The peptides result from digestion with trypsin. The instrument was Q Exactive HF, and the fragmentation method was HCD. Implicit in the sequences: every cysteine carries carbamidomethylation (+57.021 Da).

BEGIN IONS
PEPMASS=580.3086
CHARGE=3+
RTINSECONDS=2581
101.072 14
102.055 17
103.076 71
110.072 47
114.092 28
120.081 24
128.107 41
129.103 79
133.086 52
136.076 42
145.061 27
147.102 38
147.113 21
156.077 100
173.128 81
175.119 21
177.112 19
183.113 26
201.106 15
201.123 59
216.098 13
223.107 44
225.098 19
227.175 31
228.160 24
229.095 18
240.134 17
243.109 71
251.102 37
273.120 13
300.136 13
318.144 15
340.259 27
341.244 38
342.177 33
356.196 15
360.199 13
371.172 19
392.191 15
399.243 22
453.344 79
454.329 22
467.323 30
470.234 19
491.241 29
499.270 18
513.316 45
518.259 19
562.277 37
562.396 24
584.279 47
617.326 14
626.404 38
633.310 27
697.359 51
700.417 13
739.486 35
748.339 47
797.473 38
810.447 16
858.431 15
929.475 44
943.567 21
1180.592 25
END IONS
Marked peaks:
156.077,y1 +H
243.109,y2 +S
356.196,y3 +L
470.234,y4 +N
584.279,y5 +N
697.359,y6 +L
810.447,y7 +I
201.123,b2 +VT
858.431,b8
929.475,b9 +A
225.098,y2-H2O
183.113,b2-H2O
173.128,a2
300.136,PMA internal
342.177,LNN internal
371.172,PMAA internal
102.055,imm(E)
110.072,imm(H)
Peptide matches: {"VTTEKPMAAILNNLSH": "99%"}
Modified residues: none; Elemental formula: C75H127N21O24S; Calculated monoisotopic mass: 1737.9084 Da; Precursor mass error: -2.5 ppm; Share of listed intensity explained: 33%; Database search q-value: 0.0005; Measured neutral mass: 1737.904 Da; Termini: one end was not made by the enzyme; Residues whose order the peaks leave open: V1-T2, T3-A8